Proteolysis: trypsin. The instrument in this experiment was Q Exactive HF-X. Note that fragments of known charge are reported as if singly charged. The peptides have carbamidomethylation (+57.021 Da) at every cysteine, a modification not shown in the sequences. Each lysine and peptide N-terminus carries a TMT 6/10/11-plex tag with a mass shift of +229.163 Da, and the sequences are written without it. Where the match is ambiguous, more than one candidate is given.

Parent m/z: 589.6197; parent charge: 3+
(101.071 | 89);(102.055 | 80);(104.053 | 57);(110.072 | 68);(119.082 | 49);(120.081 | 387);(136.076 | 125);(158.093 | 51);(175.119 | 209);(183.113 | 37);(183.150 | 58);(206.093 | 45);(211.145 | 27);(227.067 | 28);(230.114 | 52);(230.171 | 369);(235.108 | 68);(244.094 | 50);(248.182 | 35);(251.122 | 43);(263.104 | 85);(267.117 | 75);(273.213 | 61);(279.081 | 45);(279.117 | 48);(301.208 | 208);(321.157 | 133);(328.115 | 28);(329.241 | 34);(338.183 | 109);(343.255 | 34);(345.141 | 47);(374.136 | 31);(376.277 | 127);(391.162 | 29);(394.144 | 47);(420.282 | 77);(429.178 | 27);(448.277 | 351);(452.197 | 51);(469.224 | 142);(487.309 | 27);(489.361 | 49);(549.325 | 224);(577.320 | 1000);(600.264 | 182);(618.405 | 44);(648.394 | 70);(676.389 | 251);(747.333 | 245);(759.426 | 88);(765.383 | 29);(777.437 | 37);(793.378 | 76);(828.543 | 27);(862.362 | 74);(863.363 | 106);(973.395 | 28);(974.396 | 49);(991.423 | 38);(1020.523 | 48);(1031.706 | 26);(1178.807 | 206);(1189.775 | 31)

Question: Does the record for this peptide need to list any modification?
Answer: Negative.

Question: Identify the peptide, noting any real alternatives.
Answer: AFEVTQDFMMYR 99%

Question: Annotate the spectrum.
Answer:
  175.119 y1
  338.183 y2
  469.224 y3
  600.264 y4
  747.333 y5
  862.362 y6
  301.208 b1
  448.277 b2
  577.320 b3
  676.389 b4
  777.437 b5
  1020.523 b7
  158.093 y1-NH3
  321.157 y2-NH3
  452.197 y3-NH3
  973.395 y7-NH3
  759.426 b5-H2O
  273.213 a1
  420.282 a2
  549.325 a3
  648.394 a4
  230.114 int. TQ
  235.108 int. DF-CO
  244.094 int. QD
  251.122 int. FM-CO
  263.104 int. DF
  279.117 int. FM
  345.141 int. TQD
  391.162 int. QDF
  394.144 int. DFM
  101.071 immonium Q
  102.055 immonium E
  104.053 immonium M
  120.081 immonium F
  136.076 immonium Y
  230.171 intact tag

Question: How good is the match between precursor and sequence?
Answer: We calculate m/z 589.6196, so the error is +0.1 ppm.

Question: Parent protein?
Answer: Pro-cathepsin H (CTSH, P09668), residues 252 to 263.